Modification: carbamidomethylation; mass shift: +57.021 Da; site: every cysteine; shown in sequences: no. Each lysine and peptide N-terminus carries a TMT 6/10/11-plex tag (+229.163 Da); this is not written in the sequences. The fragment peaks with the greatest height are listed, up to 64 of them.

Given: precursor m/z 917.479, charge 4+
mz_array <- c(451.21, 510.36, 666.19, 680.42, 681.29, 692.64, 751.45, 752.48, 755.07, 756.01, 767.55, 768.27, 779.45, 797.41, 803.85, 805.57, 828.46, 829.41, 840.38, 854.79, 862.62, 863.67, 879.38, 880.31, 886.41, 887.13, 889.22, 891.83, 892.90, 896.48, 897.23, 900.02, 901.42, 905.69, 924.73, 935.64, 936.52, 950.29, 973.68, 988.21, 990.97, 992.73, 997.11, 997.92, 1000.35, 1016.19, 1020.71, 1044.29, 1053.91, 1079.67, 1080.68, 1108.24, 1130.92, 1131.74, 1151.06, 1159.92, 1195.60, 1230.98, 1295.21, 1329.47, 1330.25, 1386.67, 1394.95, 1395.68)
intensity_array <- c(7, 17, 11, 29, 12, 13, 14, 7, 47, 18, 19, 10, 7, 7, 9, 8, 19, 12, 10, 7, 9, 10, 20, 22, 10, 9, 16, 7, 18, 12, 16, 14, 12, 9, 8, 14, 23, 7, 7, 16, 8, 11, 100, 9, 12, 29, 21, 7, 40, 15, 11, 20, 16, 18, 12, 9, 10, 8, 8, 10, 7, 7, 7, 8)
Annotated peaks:
y4 510.36
y6 680.42
y7 751.45
y8 879.38
y9 992.73
y10 1079.67
y15^2 755.07
b7 973.68
b8^2 666.19
b11^2 828.46
b13^2 935.64
b14^2 1000.35
b16^2 1130.92
b22^2 1394.95
y6 13C 681.29
y7 13C 752.48
y10 13C 1080.68
Proposed peptides:
1) VEGQLGCKPEVTIECTGAEASIQAGIYATR	firm, 99%
PTMs: only the fixed ones | Calculated monoisotopic mass: 3665.8799 Da | Cleavages seen: 13 of 29 | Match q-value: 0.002 | Residues the ladder does not order: V1-C7, P9-V11, T12-I13, G17-A20, G25-I26, Y27-R30

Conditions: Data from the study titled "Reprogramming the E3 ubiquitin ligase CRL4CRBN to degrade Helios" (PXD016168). The sample is from Homo sapiens. The sample: run type: fraction series; strain: Jurkat; material: cells; health: T-cell acute lymphoblastic leukemia cell line; time: 4 hours; tmt channels: vehicle (DMSO) x3, ALV1 1 µM, ALV2 1 µM; fraction: 8. Proteins were cut into peptides with trypsin. Data were collected with CID fragmentation on Orbitrap Fusion Lumos. Low-resolution MS/MS; allow 0.5 m/z on fragment masses.